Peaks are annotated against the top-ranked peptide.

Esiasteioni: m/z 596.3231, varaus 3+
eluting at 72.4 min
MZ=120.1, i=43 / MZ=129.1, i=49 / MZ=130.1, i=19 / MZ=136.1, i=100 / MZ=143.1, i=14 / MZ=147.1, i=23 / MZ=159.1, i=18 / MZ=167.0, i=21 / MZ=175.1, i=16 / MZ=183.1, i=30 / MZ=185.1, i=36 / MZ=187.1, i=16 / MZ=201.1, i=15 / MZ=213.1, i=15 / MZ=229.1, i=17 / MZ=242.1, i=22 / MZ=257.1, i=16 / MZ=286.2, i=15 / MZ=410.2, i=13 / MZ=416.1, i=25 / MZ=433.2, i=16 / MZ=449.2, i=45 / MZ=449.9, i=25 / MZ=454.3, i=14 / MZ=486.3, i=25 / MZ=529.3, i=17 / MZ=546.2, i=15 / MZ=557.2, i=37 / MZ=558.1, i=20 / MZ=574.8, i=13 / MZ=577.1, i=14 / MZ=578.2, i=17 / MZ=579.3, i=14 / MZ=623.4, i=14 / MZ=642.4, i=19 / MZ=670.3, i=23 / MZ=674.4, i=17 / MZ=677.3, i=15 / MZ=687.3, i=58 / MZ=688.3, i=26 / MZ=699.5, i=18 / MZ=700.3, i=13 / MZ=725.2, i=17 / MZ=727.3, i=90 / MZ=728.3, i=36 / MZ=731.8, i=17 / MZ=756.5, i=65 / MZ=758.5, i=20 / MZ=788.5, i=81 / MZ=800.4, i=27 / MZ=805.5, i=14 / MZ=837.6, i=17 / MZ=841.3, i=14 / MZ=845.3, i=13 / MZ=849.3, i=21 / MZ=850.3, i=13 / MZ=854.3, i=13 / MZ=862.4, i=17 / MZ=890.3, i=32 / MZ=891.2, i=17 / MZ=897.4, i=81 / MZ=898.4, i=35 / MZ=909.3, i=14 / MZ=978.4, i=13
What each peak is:
ion	m/z
y(1)	147.1
y(6)	687.3
y(7)	800.4
y(8)	897.4
y(8)^2	449.2
b(3)	410.2
b(4)	557.2
b(6)	727.3
b(7)	890.3
b(12)^2	700.3
b(13)^2	756.5
y(1)-18	129.1
a(1)	167.0
b(5) or y(6)-17	670.3
immonium F	120.1
immonium Y	136.1
y(6) iso1	688.3
b(6) iso1	728.3
b(7) iso1	891.2
y(8) iso1	898.4
Leading candidate: H(+57.02)SQFIGYPIGLQLEK
Confidence: 0.40
Not ruled out: (+57.02)-HSQFIGYPIGLQLEK, 0.30
The peaks do not settle the modification site.
Observed mass: 1785.947 Da

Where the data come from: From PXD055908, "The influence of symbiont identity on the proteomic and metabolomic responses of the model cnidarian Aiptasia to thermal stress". Material from Exaiptasia diaphana was analysed. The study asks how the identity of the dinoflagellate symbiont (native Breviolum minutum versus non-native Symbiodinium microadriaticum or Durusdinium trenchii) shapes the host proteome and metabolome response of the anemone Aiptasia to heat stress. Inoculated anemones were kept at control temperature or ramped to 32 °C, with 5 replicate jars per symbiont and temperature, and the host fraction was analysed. Sample details: material: host tissue fraction (symbionts removed). The sample was digested using trypsin. These are HCD spectra acquired on Orbitrap Fusion Lumos. Expect fragment mass errors of up to 0.5 m/z.